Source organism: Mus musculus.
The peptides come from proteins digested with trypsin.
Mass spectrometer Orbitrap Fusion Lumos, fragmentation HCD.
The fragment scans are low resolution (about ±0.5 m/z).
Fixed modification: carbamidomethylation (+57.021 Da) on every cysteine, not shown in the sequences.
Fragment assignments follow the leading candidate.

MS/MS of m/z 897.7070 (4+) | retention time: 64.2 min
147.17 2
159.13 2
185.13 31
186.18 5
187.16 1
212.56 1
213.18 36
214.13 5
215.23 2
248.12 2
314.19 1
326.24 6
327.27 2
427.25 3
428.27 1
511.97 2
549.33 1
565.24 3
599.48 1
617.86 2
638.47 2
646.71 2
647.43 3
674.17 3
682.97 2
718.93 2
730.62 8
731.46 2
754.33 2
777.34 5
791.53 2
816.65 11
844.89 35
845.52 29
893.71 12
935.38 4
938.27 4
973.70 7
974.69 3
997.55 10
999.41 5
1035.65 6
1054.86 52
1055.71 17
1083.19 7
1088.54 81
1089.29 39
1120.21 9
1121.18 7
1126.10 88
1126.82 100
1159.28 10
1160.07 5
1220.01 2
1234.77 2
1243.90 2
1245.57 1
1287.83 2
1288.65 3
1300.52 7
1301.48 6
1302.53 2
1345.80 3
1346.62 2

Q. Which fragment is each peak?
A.
y5: 565.24
y7: 777.34
y17(3+): 647.43
y24(2+): 1345.80
y25(3+): 935.38
y26(3+): 973.70
y28(3+): 1035.65
y29(3+): 1054.86
y30(3+): 1088.54
y31(3+): 1126.10
y32(3+): 1159.28
b2: 213.18
b3: 326.24
b4: 427.25
a2: 185.13
y31-18(3+) or y31-17(3+): 1120.21

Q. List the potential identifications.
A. IVITGDADIDHDQALAQAIKEAKEQHPDMSVTK (almost certain, 99%)

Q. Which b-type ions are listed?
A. b2, b3 and b4.

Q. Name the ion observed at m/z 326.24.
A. The peak at m/z 326.24 is b3: the first 3 residues (IVI), charge 1+.

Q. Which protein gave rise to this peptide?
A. Band 4.1-like protein 3 (Epb41l3, Q9WV92), residues 881 to 913.